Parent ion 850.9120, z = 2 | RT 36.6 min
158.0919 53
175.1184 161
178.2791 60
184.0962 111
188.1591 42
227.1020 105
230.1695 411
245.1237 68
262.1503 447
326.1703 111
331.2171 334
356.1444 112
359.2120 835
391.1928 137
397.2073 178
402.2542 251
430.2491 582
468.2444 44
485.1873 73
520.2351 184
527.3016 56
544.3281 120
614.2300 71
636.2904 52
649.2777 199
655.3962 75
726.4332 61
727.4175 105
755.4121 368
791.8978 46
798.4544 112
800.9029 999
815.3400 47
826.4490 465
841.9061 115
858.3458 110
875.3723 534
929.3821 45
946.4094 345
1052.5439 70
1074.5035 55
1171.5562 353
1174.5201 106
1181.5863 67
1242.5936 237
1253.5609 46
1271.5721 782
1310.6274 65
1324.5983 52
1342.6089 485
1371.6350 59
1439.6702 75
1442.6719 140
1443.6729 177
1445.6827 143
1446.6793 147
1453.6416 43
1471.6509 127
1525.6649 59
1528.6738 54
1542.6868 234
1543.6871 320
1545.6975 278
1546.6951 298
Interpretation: (+229.16)-EAPK(+100.02)APEEEESR
Est. probability: 90%
Other possibilities: -
Chemical formula: C68[13C]4H114N17[15N]O29
Bonds covered: 10 of 11
Neutral mass: 1699.809 Da
Residues the ladder does not order: P6-E7
Ion assignments: y1 +R = 175.1184 | y2 +S = 262.1503 | y3 +E = 391.1928 | y4 +E = 520.2351 | y5 +E = 649.2777 | y7 +PE = 875.3723 | y8 +A = 946.4094 | y9 +K(+100.02) = 1174.5201 | y10 +P = 1271.5721 | y10^2 = 636.2904 | y11 +A = 1342.6089 | b1 +(+229.16)-E = 359.2120 | b2 +A = 430.2491 | b3 +P = 527.3016 | b4 +K(+100.02) = 755.4121 | b5 +A = 826.4490 | b7 +PE = 1052.5439 | b8 +E = 1181.5863 | b9 +E = 1310.6274 | b10 +E = 1439.6702 | y1-17 = 158.0919 | y2-17 = 245.1237 | y7-17 = 858.3458 | y8-17 = 929.3821 | y10-18 = 1253.5609 | y11-18 = 1324.5983 | a1 = 331.2171 | a2 = 402.2542 | a4 = 727.4175 | a5 = 798.4544 | precursor-18^2 = 841.9061 | internal-PE = 227.1020 | internal-PK(+100.02) = 326.1703 | internal-PEE = 356.1444 | internal-APK(+100.02) = 397.2073 | internal-APK(+100.02)A = 468.2444 | internal-PEEE = 485.1873 | internal-PEEEE = 614.2300 | tag ion = 230.1695

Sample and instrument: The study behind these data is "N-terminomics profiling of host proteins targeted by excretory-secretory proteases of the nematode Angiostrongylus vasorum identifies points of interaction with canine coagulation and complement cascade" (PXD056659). Species in the dataset: Canis lupus familiaris and Angiostrongylus vasorum. Sample details: material: serum; health: healthy; tmt channels: Angiostrongylus vasorum ESP-treated and PBS control, 5 dogs each; extract: post-polymer N-terminal peptides (TAILS). Protease for the digest: trypsin. MS/MS on Orbitrap Fusion Lumos, fragmentation by HCD.